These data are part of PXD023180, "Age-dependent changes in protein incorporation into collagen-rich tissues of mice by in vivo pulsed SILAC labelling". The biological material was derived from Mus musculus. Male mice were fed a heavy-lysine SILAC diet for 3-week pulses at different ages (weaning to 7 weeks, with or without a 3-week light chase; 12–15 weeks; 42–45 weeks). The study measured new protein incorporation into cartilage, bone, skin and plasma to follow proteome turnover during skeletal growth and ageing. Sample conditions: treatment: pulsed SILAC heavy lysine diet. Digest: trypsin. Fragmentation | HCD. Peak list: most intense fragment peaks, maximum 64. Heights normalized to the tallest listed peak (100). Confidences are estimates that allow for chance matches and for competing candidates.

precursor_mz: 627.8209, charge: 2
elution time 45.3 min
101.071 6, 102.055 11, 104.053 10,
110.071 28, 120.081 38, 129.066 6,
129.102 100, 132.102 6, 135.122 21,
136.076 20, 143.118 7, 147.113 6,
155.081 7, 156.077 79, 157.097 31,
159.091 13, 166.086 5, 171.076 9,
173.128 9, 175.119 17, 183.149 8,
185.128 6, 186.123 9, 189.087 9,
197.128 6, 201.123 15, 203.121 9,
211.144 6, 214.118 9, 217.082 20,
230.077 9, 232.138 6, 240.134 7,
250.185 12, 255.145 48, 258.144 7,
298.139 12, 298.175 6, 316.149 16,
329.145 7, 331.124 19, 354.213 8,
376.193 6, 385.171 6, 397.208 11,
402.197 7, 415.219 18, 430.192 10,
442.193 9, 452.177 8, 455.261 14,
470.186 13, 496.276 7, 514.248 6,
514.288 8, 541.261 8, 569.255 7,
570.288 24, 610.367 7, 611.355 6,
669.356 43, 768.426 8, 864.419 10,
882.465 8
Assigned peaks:
m/z 129.102: a2
m/z 156.077: y1
m/z 255.145: y2
m/z 669.356: y6
m/z 157.097: b2
m/z 110.071: Imm-H
m/z 570.288: y5
m/z 217.082: int. TD
m/z 331.124: int. TDN
m/z 415.219: int. VVDT
m/z 316.149: int. VTD
m/z 201.123: int. VT
m/z 455.261: y4
m/z 470.186: b5-NH3
m/z 298.139: int. VTD-H2O
m/z 430.192: int. VTDN
m/z 173.128: int. VT-CO
m/z 189.087: int. TD-CO
m/z 186.123: int. NV-CO
m/z 214.118: int. NV
m/z 230.077: int. DN
m/z 768.426: y7
m/z 541.261: y10-NH3^2+
m/z 354.213: y3
m/z 882.465: y8
m/z 240.134: b3-H2O
m/z 258.144: b3
m/z 329.145: int. DNV
m/z 569.255: b6-NH3
Top candidate: GVTDNVVDTVVH, probability 0.99
Mods: none | Molecular formula: C53H87N15O20 | Calculated monoisotopic mass: 1253.6252 Da | Precursor error: +1.6 ppm | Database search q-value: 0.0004 | Protein: Perilipin-1 (Plin1, Q8CGN5) | Protein positions: 391-402 | Protein's organism: Mus musculus | Residues whose order the peaks leave open: G1-V2